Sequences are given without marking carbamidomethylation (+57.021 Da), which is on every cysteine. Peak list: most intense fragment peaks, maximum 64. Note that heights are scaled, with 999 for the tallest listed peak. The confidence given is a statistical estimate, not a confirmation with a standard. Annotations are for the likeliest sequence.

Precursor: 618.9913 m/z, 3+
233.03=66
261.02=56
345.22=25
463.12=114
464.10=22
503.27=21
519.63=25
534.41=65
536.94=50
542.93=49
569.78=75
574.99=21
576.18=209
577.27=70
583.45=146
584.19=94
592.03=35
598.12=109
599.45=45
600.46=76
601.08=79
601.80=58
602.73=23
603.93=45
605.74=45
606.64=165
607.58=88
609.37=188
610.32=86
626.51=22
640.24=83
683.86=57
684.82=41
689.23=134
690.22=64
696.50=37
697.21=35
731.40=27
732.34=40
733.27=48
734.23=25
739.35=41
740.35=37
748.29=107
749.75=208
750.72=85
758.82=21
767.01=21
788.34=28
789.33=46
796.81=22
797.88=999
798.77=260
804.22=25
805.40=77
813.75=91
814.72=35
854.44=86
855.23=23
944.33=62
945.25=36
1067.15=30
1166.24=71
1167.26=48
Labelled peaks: 233.03 = a2, 261.02 = b2, 463.12 = y5, 464.10 = y5 13C, 576.18 = y6, 577.27 = y6 13C, 583.45 = b11++, 598.12 = a5, 606.64 = y13-NH3++ or y13-H2O++, 640.24 = b12++, 683.86 = y14++, 689.23 = y7, 690.22 = y7 13C, 748.29 = y15++, 788.34 = y8, 797.88 = y16++, 854.44 = y17++
Interpretation: FLVEHPGGDDVILSATGK, probability 99%
Formula: C83H131N21O27
Monoisotopic mass: 1853.9523 Da
Mass error: -0.1 ppm
Backbone bonds with an ion: 8 of 17
Protein match: Cytochrome b5 heme-binding domain-containing protein (KP509_09G095800, A0A8T2U3L4)
Residues whose order the peaks leave open: H5-D10, S14-K18

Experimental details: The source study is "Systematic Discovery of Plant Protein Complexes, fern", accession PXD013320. The sample material stems from Ceratopteris richardii. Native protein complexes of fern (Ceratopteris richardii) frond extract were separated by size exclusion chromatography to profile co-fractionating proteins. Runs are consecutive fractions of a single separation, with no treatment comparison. Experimental condition: run type: fraction series; material: frond extract; extract: native extract, size exclusion chromatography. Cleavage enzyme: trypsin. MS instrument: Orbitrap Fusion. Fragment masses are of low resolution, good to about 0.5 m/z.